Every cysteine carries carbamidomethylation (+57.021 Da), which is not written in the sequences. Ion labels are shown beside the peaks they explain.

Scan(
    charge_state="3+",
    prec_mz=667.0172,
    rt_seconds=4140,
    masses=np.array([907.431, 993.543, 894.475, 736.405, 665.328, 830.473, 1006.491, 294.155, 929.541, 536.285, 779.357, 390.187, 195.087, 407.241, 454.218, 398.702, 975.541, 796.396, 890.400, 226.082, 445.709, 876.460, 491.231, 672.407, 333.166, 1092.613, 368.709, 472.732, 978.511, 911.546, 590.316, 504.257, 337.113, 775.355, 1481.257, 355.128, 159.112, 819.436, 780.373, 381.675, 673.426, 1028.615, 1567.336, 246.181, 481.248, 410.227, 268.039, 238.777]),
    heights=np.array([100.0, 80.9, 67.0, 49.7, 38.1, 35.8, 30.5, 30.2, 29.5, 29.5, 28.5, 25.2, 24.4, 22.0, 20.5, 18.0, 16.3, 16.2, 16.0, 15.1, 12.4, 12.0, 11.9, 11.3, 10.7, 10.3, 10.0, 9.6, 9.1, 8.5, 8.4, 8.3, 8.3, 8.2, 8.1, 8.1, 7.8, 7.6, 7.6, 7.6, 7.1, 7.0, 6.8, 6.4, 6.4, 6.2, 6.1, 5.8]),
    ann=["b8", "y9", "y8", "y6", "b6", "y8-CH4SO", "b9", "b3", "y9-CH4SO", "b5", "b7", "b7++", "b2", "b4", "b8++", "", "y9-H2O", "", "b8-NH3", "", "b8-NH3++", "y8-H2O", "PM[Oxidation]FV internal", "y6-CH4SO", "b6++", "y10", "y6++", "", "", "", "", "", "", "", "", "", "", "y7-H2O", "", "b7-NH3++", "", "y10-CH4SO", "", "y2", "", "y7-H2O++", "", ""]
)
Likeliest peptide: GHVIEENQVVGTPM[Oxidation]FVVK (0.99)
PTMs: oxidation on M14
Formula: C89H143N23O27S
Precursor error: +2.7 ppm
Matched intensity: 81%
Bond coverage: 11 of 17
Stretches of unproven order: G1-H2, G11-T12, P13-V16, V17-K18

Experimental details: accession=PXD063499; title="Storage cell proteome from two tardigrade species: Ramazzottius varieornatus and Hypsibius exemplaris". Organisms in this study: Ramazzottius varieornatus and Hypsibius exemplaris. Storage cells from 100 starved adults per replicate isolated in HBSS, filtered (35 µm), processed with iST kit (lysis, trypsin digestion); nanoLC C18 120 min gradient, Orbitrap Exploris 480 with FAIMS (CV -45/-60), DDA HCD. Recorded for this sample: material: storage cells; treatment: starved 48 h. Digestion of the proteins employed trypsin. Mass spectrometer Orbitrap Exploris 480, fragmentation HCD.